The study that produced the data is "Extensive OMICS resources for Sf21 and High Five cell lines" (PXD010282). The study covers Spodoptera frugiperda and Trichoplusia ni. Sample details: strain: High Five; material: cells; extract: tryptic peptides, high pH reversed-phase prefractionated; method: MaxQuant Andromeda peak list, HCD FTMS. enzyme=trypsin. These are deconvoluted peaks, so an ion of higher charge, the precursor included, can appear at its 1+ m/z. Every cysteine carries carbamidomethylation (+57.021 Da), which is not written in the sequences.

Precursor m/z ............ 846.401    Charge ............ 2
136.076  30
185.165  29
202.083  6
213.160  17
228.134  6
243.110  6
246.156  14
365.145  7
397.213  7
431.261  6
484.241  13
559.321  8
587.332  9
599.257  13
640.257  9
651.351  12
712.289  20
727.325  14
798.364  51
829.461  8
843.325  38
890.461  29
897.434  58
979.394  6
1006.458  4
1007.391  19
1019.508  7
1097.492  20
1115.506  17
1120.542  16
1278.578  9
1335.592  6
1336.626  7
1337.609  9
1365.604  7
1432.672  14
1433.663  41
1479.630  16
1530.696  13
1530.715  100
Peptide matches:
- VLNSYW(diox)VAQDSSYK (confidence 0.90)
Chemical formula: C76H110N18O26
Calculated monoisotopic mass: 1690.7839 Da
Share of listed intensity explained: 44%
Bonds covered: 10 of 13
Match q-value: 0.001
Peak identities: 136.076 -> immonium Y, 185.165 -> a2, 202.083 -> internal NS, 213.160 -> b2, 228.134 -> internal LN, 365.145 -> internal NSY, 397.213 -> y3, 484.241 -> y4, 599.257 -> y5, 727.325 -> y6, 798.364 -> y7, 897.434 -> y8, 1097.492 -> y9-H2O, 1115.506 -> y9, 1278.578 -> y10, 1365.604 -> y11, 1479.630 -> y12